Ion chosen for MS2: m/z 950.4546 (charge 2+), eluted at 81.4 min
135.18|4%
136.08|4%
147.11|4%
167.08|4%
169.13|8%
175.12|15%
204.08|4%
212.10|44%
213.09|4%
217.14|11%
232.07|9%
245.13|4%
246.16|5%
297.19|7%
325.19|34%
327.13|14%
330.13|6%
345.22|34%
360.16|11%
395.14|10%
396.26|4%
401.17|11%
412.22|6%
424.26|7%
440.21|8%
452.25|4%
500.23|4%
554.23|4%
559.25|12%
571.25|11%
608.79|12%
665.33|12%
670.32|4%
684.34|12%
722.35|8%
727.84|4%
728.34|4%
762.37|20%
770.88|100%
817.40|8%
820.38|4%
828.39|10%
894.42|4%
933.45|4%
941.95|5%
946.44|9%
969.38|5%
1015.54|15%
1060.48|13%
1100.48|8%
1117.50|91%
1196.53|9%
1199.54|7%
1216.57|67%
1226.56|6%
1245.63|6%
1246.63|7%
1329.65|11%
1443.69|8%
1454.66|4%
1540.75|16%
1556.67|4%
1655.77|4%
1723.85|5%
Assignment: IMDPNIVGNEH[+57.0215]YDVAR - moderate or IMDPNIVGNEHYD[+57.0215]VAR - very low
Matched peaks, assuming the first:
m/z 136.08: immonium Y
m/z 175.12: y(1)+
m/z 212.10: internal PN
m/z 213.09: internal DP
m/z 217.14: a(2)+
m/z 245.13: b(2)+
m/z 246.16: y(2)+
m/z 325.19: internal PNI
m/z 327.13: internal DPN
m/z 345.22: y(3)+
m/z 360.16: b(3)+
m/z 424.26: internal PNIV
m/z 440.21: internal DPNI
m/z 554.23: b(5)-NH3+
m/z 559.25: y(9)++
m/z 571.25: b(5)+
m/z 608.79: y(10)++
m/z 665.33: y(11)++
m/z 684.34: b(6)+
m/z 722.35: y(12)++
m/z 762.37: y(13)-NH3++
m/z 770.88: y(13)++
m/z 817.40: y(6)+
m/z 828.39: y(14)++
m/z 946.44: y(7)+
m/z 1060.48: y(8)+
m/z 1100.48: y(9)-NH3+
m/z 1117.50: y(9)+
m/z 1199.54: y(10)-NH3+
m/z 1216.57: y(10)+
m/z 1329.65: y(11)+
m/z 1443.69: y(12)+
m/z 1540.75: y(13)+
m/z 1655.77: y(14)+

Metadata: Biological source: Mus musculus. Recorded for this sample: genotype: wild type. Proteolytic enzyme: trypsin. Acquisition: HCD on Q Exactive Plus.